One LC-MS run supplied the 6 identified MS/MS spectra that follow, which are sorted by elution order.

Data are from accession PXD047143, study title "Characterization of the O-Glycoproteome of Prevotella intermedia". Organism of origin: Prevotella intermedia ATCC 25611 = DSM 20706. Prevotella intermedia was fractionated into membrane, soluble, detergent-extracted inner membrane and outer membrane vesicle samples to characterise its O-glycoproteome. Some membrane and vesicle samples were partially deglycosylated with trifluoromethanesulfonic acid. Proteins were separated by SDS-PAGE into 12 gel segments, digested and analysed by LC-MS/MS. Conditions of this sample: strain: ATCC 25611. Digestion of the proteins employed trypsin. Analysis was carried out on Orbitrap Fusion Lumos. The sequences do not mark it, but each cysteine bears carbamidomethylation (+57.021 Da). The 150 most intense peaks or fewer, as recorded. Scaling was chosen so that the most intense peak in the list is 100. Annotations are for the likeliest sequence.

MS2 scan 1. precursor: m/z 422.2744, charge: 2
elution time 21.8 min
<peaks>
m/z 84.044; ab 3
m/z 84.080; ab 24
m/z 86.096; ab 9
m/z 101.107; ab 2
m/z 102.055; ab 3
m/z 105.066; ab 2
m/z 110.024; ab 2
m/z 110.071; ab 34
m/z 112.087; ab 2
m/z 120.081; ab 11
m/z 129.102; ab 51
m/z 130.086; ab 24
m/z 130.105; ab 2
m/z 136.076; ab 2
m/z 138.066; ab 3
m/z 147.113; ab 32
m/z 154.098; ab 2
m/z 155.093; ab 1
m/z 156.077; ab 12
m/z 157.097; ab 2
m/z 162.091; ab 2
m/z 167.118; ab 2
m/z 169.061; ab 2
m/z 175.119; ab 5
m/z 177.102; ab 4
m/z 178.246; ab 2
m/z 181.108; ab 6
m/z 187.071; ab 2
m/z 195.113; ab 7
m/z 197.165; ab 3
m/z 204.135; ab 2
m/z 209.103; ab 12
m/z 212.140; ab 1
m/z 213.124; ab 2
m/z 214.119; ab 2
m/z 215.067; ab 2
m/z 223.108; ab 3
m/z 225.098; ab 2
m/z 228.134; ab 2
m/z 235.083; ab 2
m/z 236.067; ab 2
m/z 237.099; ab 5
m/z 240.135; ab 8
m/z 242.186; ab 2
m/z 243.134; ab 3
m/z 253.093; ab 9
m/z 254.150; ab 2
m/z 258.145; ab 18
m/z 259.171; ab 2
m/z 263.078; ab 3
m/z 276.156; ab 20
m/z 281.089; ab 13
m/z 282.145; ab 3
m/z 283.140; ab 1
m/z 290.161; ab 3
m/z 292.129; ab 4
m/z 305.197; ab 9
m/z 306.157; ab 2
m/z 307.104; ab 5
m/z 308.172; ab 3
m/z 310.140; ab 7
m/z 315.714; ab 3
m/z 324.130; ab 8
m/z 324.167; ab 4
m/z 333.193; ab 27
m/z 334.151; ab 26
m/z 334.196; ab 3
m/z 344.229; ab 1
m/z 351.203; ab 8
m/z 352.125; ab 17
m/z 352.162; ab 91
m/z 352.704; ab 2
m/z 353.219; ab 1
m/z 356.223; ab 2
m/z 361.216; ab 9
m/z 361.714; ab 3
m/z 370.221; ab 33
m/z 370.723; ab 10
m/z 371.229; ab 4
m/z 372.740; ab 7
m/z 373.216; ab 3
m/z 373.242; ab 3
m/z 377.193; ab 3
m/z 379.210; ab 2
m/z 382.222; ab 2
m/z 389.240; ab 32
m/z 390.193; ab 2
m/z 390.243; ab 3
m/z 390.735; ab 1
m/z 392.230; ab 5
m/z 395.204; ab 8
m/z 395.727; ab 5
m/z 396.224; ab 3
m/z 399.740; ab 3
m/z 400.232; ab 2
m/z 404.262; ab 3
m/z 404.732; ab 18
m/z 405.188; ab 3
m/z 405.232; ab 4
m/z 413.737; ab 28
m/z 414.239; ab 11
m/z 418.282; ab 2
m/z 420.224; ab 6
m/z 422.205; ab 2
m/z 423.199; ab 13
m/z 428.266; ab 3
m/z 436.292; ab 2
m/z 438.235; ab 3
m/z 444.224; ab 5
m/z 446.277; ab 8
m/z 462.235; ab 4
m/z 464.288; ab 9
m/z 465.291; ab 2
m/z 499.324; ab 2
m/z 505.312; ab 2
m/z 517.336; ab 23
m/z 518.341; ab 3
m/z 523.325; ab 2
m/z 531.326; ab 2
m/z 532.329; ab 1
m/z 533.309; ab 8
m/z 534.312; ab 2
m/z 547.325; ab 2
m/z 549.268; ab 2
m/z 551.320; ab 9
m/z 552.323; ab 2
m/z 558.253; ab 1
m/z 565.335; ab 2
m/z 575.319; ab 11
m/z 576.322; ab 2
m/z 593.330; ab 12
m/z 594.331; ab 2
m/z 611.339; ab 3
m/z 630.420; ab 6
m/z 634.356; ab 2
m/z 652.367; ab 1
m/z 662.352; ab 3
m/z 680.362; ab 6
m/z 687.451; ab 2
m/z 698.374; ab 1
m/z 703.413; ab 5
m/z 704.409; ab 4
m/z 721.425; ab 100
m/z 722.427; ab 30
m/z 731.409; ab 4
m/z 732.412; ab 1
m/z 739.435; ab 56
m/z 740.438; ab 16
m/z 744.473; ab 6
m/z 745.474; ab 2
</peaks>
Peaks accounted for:
m/z 175.119: y1
m/z 404.262: y3
m/z 687.451: y6
m/z 344.229: y6²⁺
m/z 744.473: y7
m/z 372.740: y7²⁺
m/z 157.097: b2
m/z 214.119: b3
m/z 129.102: a2
m/z 84.080: imm(K-NH3)
m/z 86.096: imm(L/I)
m/z 101.107: imm(K)
m/z 112.087: imm(R-NH3)
m/z 130.105: a2 iso1
m/z 373.242: y7²⁺ iso1
m/z 745.474: y7 iso1
Assignment: VGGLLKTR
Est. probability: 90%

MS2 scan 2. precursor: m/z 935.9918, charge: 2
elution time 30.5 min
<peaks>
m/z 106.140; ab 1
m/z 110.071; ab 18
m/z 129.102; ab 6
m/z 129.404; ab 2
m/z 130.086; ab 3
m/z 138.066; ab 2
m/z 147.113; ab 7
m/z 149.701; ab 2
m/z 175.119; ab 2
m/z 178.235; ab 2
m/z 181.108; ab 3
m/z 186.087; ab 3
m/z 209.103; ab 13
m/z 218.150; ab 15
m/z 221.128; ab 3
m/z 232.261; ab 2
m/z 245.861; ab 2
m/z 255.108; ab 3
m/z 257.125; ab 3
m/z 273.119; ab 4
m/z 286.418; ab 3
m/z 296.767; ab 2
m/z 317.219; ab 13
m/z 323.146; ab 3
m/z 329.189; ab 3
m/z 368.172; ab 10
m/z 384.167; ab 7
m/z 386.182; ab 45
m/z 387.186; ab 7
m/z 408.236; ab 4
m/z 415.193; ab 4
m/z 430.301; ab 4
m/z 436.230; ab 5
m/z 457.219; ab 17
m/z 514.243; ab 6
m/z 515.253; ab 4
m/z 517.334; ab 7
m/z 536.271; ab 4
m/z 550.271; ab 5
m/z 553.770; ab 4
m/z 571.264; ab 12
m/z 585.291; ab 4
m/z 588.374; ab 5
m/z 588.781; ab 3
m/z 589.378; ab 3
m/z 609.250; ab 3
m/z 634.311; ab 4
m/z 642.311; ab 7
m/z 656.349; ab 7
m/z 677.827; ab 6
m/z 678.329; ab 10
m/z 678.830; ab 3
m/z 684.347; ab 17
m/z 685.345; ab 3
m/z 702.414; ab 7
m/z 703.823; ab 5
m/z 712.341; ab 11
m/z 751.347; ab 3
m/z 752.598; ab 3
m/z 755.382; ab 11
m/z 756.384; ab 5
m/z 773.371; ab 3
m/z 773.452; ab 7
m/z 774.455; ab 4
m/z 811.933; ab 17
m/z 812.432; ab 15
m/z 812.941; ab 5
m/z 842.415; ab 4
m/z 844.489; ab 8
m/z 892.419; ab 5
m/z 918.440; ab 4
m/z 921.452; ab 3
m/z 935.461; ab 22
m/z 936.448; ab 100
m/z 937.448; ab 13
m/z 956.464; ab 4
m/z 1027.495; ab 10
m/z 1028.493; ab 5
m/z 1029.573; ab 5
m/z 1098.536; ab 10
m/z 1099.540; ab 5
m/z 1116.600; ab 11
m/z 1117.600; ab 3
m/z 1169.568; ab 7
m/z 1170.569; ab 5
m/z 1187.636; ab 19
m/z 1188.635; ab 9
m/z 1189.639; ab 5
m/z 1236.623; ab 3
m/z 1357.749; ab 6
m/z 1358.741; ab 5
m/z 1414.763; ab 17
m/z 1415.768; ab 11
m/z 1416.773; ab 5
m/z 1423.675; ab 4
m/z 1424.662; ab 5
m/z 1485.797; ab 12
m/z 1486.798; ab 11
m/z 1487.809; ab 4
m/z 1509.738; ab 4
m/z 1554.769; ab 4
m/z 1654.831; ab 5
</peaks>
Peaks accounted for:
m/z 147.113: y1
m/z 218.150: y2
m/z 317.219: y3
m/z 430.301: y4
m/z 517.334: y5
m/z 588.374: y6
m/z 702.414: y7
m/z 773.452: y8
m/z 844.489: y9
m/z 1029.573: y11
m/z 1116.600: y12
m/z 1187.636: y13
m/z 1357.749: y15
m/z 1414.763: y16
m/z 1485.797: y17
m/z 811.933: y18²⁺
m/z 386.182: b3
m/z 457.219: b4
m/z 514.243: b5
m/z 571.264: b6
m/z 684.347: b7
m/z 755.382: b8
m/z 842.415: b9
m/z 956.464: b10
m/z 1027.495: b11
m/z 1098.536: b12
m/z 1169.568: b13
m/z 585.291: b13²⁺
m/z 642.311: b14²⁺
m/z 677.827: b15²⁺
m/z 1554.769: b17
m/z 129.102: y1-H2O
m/z 130.086: y1-NH3
m/z 368.172: b3-H2O
m/z 1423.675: b16-H2O
m/z 1424.662: b16-NH3
m/z 712.341: b16-H2O²⁺
m/z 221.128: a2
m/z 656.349: a7
m/z 181.108: int(HA-CO)
m/z 186.087: int(NA)
m/z 209.103: int(HA)
m/z 255.108: int(ASN-H2O)
m/z 257.125: int(NAA)
m/z 273.119: int(ASN)
m/z 323.146: int(HAGG)
m/z 110.071: imm(H)
m/z 387.186: b3 iso1
m/z 589.378: y6 iso1
m/z 678.329: b15²⁺ iso1
m/z 678.830: b15²⁺ iso2
m/z 685.345: b7 iso1
m/z 756.384: b8 iso1
m/z 774.455: y8 iso1
m/z 812.432: y18²⁺ iso1
m/z 1028.493: b11 iso1
m/z 1099.540: b12 iso1
m/z 1117.600: y12 iso1
m/z 1170.569: b13 iso1
m/z 1188.635: y13 iso1
m/z 1189.639: y13 iso2
m/z 1358.741: y15 iso1
m/z 1415.768: y16 iso1
m/z 1416.773: y16 iso2
m/z 1486.798: y17 iso1
m/z 1487.809: y17 iso2
Assignment: TFHAGGIASNAAANASIVAK
Est. probability: 99%

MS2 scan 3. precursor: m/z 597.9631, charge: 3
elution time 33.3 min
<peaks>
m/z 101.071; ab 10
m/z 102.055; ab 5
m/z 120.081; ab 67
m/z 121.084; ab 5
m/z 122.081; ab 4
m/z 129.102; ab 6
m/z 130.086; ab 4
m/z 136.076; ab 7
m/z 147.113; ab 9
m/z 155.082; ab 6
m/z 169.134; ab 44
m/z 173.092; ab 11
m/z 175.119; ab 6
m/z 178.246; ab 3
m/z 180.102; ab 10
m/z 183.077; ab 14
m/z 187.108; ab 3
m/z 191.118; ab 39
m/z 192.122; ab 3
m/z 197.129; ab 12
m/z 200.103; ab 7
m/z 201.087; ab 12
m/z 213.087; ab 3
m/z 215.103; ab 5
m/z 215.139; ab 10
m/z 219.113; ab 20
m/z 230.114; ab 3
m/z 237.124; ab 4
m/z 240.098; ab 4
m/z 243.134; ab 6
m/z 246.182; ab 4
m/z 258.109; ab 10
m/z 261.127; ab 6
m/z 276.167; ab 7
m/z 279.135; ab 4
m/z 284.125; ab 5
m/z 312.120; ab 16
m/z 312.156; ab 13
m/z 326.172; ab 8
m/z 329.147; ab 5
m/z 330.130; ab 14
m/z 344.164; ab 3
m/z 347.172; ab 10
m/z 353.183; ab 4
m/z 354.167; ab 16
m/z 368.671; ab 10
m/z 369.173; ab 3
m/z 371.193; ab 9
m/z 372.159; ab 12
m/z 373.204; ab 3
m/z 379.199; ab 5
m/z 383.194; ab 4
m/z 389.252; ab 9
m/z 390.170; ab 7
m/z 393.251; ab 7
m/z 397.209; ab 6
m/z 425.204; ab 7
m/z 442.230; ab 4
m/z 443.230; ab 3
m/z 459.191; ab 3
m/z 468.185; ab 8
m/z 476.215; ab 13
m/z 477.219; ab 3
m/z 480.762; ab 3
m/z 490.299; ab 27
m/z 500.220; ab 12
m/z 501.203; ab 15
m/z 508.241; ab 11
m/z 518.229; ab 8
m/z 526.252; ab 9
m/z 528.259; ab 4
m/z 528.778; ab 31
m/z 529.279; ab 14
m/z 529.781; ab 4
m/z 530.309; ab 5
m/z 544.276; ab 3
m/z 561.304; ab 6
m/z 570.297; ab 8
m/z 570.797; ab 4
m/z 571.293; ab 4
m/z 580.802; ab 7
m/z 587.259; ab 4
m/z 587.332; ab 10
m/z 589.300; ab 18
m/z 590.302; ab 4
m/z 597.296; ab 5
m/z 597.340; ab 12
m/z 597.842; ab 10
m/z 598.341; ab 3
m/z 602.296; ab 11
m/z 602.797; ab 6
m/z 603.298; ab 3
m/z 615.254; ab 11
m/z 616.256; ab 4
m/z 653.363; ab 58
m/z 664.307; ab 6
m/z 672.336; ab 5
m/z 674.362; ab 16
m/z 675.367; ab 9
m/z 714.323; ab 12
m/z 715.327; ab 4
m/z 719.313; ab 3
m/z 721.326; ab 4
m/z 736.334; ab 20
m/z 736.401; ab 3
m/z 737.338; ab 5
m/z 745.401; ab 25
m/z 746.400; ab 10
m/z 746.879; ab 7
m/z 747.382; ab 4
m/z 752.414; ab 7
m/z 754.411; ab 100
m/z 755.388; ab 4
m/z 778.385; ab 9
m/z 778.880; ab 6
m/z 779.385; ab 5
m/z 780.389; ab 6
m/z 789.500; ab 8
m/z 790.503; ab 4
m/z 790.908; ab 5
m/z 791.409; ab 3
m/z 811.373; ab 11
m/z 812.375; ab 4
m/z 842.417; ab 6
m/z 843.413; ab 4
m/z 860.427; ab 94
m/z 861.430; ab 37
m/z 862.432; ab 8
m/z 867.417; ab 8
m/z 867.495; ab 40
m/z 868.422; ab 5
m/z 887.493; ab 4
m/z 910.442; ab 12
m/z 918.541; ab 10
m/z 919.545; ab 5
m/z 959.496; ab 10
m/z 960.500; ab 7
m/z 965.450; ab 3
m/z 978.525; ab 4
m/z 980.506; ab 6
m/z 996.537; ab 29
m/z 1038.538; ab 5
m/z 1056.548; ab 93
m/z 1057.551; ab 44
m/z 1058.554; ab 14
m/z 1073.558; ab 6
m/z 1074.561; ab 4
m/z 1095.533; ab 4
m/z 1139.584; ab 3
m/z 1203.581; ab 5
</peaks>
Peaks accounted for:
m/z 147.113: y1
m/z 246.182: y2
m/z 393.251: y3
m/z 197.129: y3²⁺
m/z 530.309: y4
m/z 587.332: y5
m/z 674.362: y6
m/z 745.401: y7
m/z 373.204: y7²⁺
m/z 860.427: y8
m/z 959.496: y9
m/z 1056.548: y10
m/z 528.778: y10²⁺
m/z 1203.581: y11
m/z 602.296: y11²⁺
m/z 219.113: b2
m/z 347.172: b3
m/z 476.215: b4
m/z 589.300: b5
m/z 736.334: b6
m/z 129.102: y1-H2O
m/z 130.086: y1-NH3
m/z 842.417: y8-H2O
m/z 1038.538: y10-H2O
m/z 1139.584: y11-CH4SO
m/z 570.297: y11-CH4SO²⁺
m/z 778.385: y14-H2O²⁺
m/z 459.191: b4-NH3
m/z 571.293: b5-H2O
m/z 672.336: b6-CH4SO
m/z 719.313: b6-NH3
m/z 191.118: a2
m/z 561.304: a5
m/z 187.108: int(VD-CO)
m/z 200.103: int(AQ)
m/z 215.103: int(VD)
m/z 215.139: int(EL-CO)
m/z 230.114: int(QE-CO)
m/z 240.098: int(QE-H2O)
m/z 243.134: int(EL)
m/z 258.109: int(QE)
m/z 261.127: int(LM[Oxidation])
m/z 312.156: int(PVD)
m/z 329.147: int(AQE)
m/z 344.164: int(M[Oxidation]PV)
m/z 353.183: int(QEL-H2O)
m/z 371.193: int(QEL)
m/z 372.159: int(ELM[Oxidation]-H2O)
m/z 383.194: int(PVDA)
m/z 390.170: int(ELM[Oxidation])
m/z 442.230: int(AQEL)
m/z 518.229: int(QELM[Oxidation])
m/z 101.071: imm(Q)
m/z 102.055: imm(E)
m/z 120.081: imm(F)
m/z 121.084: imm(F) iso1
m/z 192.122: a2 iso1
m/z 477.219: b4 iso1
m/z 529.279: y10²⁺ iso1
m/z 529.781: y10²⁺ iso2
m/z 570.797: y11-CH4SO²⁺ iso1
m/z 590.302: b5 iso1
m/z 602.797: y11²⁺ iso1
m/z 603.298: y11²⁺ iso2
m/z 675.367: y6 iso1
m/z 737.338: b6 iso1
m/z 746.400: y7 iso1
m/z 778.880: y14-H2O²⁺ iso1
m/z 779.385: y14-H2O²⁺ iso2
m/z 843.413: y8-H2O iso1
m/z 861.430: y8 iso1
m/z 862.432: y8 iso2
m/z 960.500: y9 iso1
m/z 1057.551: y10 iso1
m/z 1058.554: y10 iso2
Assignment: FAQELM[Oxidation]PVDASGHFVK
Est. probability: 99%
Likely co-fragmented peptide: EAELTYTLTR [z=2] - y1 175.119, b2 201.087, y2 276.167, b3 330.130, y3 389.252, y4 490.299, y5 653.363, y6 754.411, y7 867.495, y8 996.537

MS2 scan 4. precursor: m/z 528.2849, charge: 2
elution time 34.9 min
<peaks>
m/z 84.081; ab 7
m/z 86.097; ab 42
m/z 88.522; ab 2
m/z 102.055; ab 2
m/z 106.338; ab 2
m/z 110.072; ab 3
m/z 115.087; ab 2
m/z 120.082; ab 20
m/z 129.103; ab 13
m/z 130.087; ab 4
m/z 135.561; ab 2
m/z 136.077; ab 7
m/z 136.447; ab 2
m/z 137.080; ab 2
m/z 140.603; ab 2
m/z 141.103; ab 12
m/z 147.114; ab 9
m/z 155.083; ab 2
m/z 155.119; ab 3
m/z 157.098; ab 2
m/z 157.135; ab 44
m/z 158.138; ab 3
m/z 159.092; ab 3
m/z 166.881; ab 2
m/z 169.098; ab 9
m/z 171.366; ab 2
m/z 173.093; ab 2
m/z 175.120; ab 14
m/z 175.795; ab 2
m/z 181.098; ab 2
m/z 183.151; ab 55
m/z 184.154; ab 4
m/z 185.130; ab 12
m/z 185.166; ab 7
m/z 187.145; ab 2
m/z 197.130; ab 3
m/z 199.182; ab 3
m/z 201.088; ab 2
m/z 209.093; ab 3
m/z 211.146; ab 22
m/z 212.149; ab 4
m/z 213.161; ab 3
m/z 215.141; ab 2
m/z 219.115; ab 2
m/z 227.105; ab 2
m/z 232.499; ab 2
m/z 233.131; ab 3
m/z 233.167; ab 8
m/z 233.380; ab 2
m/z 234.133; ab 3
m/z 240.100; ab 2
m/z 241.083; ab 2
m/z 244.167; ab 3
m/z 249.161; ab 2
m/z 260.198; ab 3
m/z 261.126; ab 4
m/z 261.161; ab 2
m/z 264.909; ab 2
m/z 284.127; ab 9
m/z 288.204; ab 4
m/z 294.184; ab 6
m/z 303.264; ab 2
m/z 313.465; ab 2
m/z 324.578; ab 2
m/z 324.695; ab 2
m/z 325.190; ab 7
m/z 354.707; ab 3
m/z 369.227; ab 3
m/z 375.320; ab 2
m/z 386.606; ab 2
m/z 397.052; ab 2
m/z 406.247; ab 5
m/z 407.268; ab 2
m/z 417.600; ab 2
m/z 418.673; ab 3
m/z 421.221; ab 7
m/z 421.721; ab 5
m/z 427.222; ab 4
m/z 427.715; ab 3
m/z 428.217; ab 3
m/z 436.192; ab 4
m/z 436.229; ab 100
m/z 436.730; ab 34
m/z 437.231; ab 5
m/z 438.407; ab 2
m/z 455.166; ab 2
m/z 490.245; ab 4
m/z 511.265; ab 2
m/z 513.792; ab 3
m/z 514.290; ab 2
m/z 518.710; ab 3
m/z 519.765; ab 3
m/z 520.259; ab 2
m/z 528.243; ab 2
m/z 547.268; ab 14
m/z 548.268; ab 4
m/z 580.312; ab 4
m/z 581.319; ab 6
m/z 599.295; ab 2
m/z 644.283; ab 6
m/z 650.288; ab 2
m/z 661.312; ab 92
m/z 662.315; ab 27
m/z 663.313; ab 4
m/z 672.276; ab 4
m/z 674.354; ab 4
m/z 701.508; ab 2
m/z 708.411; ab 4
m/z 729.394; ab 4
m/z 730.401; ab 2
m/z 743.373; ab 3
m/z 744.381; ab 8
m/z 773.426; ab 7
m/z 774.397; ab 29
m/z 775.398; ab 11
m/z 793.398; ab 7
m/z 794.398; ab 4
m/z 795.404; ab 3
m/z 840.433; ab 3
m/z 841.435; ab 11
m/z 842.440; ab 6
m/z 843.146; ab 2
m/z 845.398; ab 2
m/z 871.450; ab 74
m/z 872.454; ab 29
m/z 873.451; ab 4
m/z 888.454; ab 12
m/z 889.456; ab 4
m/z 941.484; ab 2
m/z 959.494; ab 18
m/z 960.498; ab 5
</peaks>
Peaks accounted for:
m/z 175.120: y1
m/z 490.245: y3
m/z 547.268: y4
m/z 661.312: y5
m/z 774.397: y6
m/z 871.450: y7
m/z 436.229: y7²⁺
m/z 185.130: b2
m/z 644.283: y5-NH3
m/z 427.222: y7-H2O²⁺
m/z 427.715: y7-NH3²⁺
m/z 157.135: a2
m/z 183.151: int(LP-CO)
m/z 211.146: int(LP)
m/z 325.190: int(PIN)
m/z 86.097: imm(L/I)
m/z 102.055: imm(E)
m/z 159.092: imm(W)
m/z 158.138: a2 iso1
m/z 184.154: int(LP-CO) iso1
m/z 212.149: int(LP) iso1
m/z 428.217: y7-NH3²⁺ iso1
m/z 436.730: y7²⁺ iso1
m/z 437.231: y7²⁺ iso2
m/z 548.268: y4 iso1
m/z 662.315: y5 iso1
m/z 663.313: y5 iso2
m/z 775.398: y6 iso1
m/z 872.454: y7 iso1
m/z 873.451: y7 iso2
Assignment: ALPINGWER
Est. probability: 99%

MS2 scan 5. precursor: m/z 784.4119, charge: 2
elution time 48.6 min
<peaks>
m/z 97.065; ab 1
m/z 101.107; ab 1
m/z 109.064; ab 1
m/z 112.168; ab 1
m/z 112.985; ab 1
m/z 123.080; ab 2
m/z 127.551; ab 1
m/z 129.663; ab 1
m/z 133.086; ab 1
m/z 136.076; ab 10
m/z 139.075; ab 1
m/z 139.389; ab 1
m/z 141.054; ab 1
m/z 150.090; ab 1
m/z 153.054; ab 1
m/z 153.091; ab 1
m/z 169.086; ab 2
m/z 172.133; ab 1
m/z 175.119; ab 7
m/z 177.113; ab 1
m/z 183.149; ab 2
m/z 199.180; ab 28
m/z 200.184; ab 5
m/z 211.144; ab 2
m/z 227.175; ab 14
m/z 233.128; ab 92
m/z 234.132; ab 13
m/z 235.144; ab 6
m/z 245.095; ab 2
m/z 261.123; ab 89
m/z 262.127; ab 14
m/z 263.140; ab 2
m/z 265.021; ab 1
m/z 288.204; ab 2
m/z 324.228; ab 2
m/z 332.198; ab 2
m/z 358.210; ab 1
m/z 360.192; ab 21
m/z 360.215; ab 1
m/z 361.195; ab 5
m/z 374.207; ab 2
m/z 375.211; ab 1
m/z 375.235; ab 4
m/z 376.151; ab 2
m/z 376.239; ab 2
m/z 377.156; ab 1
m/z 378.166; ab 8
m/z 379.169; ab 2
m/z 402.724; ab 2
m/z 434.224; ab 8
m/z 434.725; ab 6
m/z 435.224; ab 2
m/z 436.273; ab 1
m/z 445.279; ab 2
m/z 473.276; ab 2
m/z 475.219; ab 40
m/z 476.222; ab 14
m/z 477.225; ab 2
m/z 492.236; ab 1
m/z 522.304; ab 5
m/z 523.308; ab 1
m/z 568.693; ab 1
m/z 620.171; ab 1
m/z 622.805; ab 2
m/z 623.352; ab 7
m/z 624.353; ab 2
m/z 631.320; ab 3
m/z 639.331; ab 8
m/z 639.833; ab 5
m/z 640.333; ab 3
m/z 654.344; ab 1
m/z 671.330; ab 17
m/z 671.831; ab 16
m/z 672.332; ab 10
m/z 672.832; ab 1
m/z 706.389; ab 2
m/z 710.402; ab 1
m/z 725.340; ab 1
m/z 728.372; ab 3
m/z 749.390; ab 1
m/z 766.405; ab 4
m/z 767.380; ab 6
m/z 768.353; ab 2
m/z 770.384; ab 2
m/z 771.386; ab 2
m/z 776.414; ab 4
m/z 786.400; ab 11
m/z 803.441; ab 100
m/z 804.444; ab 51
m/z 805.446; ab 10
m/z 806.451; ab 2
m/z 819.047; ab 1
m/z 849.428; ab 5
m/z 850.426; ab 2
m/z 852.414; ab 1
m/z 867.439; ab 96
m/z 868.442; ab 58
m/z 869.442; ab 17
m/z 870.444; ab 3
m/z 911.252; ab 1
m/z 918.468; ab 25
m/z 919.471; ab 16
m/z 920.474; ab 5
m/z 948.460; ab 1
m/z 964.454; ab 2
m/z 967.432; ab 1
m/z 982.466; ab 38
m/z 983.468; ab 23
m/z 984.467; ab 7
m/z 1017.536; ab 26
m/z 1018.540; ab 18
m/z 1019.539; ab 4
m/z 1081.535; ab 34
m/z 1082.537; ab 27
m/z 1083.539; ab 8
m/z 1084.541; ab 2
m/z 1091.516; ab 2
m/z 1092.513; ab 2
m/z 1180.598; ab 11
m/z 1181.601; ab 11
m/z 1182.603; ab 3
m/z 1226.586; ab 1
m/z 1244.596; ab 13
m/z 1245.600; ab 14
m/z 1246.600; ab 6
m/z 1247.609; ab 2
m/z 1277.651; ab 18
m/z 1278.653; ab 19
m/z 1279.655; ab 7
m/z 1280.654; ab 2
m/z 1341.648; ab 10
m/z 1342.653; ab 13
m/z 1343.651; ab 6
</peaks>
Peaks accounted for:
m/z 175.119: y1
m/z 288.204: y2
m/z 375.235: y3
m/z 522.304: y4
m/z 623.352: y5
m/z 770.384: y6
m/z 867.439: y7
m/z 434.224: y7²⁺
m/z 982.466: y8
m/z 1081.535: y9
m/z 1244.596: y10
m/z 622.805: y10²⁺
m/z 1341.648: y11
m/z 671.330: y11²⁺
m/z 227.175: b2
m/z 324.228: b3
m/z 358.210: y3-NH3
m/z 706.389: y6-CH4SO
m/z 803.441: y7-CH4SO
m/z 849.428: y7-H2O
m/z 918.468: y8-CH4SO
m/z 964.454: y8-H2O
m/z 1017.536: y9-CH4SO
m/z 1180.598: y10-CH4SO
m/z 1226.586: y10-H2O
m/z 1277.651: y11-CH4SO
m/z 639.331: y11-CH4SO²⁺
m/z 199.180: a2
m/z 360.192: int(PYV)
m/z 374.207: int(LPY)
m/z 378.166: int(YVD)
m/z 473.276: int(LPYV)
m/z 475.219: int(PYVD)
m/z 136.076: imm(Y)
m/z 200.184: a2 iso1
m/z 361.195: int(PYV) iso1
m/z 375.211: int(LPY) iso1
m/z 376.239: y3 iso1
m/z 379.169: int(YVD) iso1
m/z 434.725: y7²⁺ iso1
m/z 435.224: y7²⁺ iso2
m/z 476.222: int(PYVD) iso1
m/z 477.225: int(PYVD) iso2
m/z 523.308: y4 iso1
m/z 624.353: y5 iso1
m/z 639.833: y11-CH4SO²⁺ iso1
m/z 640.333: y11-CH4SO²⁺ iso2
m/z 671.831: y11²⁺ iso1
m/z 672.332: y11²⁺ iso2
m/z 672.832: y11²⁺ iso3
m/z 771.386: y6 iso1
m/z 804.444: y7-CH4SO iso1
m/z 805.446: y7-CH4SO iso2
m/z 806.451: y7-CH4SO iso3
m/z 850.426: y7-H2O iso1
m/z 868.442: y7 iso1
m/z 869.442: y7 iso2
m/z 870.444: y7 iso3
m/z 919.471: y8-CH4SO iso1
m/z 920.474: y8-CH4SO iso2
m/z 983.468: y8 iso1
m/z 984.467: y8 iso2
m/z 1018.540: y9-CH4SO iso1
m/z 1019.539: y9-CH4SO iso2
m/z 1082.537: y9 iso1
m/z 1083.539: y9 iso2
m/z 1084.541: y9 iso3
m/z 1181.601: y10-CH4SO iso1
m/z 1182.603: y10-CH4SO iso2
m/z 1245.600: y10 iso1
m/z 1246.600: y10 iso2
m/z 1247.609: y10 iso3
m/z 1278.653: y11-CH4SO iso1
m/z 1279.655: y11-CH4SO iso2
m/z 1280.654: y11-CH4SO iso3
m/z 1342.653: y11 iso1
m/z 1343.651: y11 iso2
Assignment: ILPYVDPM[Oxidation]TFSLR
Est. probability: 99%

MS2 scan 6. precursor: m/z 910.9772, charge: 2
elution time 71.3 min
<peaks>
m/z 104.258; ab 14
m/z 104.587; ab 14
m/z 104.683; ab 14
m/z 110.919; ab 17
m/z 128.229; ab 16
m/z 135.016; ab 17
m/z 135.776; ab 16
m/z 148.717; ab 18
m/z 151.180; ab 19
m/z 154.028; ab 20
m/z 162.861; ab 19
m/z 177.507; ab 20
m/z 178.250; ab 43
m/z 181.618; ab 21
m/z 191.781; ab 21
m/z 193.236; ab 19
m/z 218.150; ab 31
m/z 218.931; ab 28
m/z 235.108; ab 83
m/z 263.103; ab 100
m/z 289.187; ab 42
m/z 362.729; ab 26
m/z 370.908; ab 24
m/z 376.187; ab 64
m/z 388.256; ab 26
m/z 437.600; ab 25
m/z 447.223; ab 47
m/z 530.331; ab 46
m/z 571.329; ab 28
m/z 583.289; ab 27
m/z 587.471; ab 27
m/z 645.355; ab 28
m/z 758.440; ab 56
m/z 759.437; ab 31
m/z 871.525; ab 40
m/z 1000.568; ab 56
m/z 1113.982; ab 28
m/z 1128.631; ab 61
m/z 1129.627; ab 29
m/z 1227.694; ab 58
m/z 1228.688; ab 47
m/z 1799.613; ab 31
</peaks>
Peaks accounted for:
m/z 218.150: y2
m/z 289.187: y3
m/z 388.256: y4
m/z 530.331: y6
m/z 645.355: y7
m/z 758.440: y8
m/z 871.525: y9
m/z 1000.568: y10
m/z 1128.631: y11
m/z 1227.694: y12
m/z 263.103: b2
m/z 376.187: b3
m/z 447.223: b4
m/z 235.108: a2
m/z 759.437: y8 iso1
m/z 1129.627: y11 iso1
m/z 1228.688: y12 iso1
Assignment: DFIAM[Oxidation]VQEILDAAVAAK
Est. probability: 99%